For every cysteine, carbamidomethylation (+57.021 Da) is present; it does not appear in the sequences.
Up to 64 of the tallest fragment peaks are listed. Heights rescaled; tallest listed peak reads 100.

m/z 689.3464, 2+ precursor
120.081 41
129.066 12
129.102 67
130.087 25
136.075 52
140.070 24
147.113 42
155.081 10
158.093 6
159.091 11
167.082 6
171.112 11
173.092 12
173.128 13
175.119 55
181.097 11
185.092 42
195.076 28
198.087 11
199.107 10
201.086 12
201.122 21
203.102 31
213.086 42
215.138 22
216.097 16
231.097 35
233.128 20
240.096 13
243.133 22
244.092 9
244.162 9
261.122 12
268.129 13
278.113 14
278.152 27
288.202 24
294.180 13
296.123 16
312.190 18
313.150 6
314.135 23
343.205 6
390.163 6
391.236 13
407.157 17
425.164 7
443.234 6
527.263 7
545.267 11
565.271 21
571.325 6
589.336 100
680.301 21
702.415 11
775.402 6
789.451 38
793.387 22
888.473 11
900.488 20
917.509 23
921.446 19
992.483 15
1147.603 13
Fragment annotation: [(129.102, "y1-H2O"), (130.087, "y1-NH3"), (147.113, "y1"), (203.102, "a2"), (213.086, "b2-H2O"), (231.097, "b2"), (278.152, "y2"), (294.180, "LPT-H2O internal"), (312.190, "LPT internal"), (314.135, "b3-H2O"), (391.236, "y3"), (443.234, "PTLM internal"), (571.325, "y5-H2O"), (589.336, "y5"), (702.415, "y6"), (789.451, "y7"), (900.488, "y8-NH3"), (917.509, "y8"), (1147.603, "y10")]
Assignment: ETTEQSLPTLMK
Match confidence: 0.99
Other possibilities: none in contention
Elemental formula: C58H100N14O22S
Monoisotopic mass: 1376.6857 Da
Error: -5.4 ppm
Backbone bonds with an ion: 8 of 11
Source protein: Dynein, axonemal, heavy chain 10 (Dnah10, D3YYQ8)
Protein positions: 748-759
Taxon: Mus musculus
Measured neutral mass: 1376.678 Da
Order not fixed by the main ion series: E1-T2, T3-E4, P8-T9

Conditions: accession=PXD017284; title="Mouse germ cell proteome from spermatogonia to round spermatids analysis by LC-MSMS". In terms of species, the sample is from Mus musculus. Experimental condition: material: male germ cells; time: round spermatids; fraction: fraction 1. The digesting enzyme was trypsin. Instrument: Q Exactive HF; fragmentation: HCD.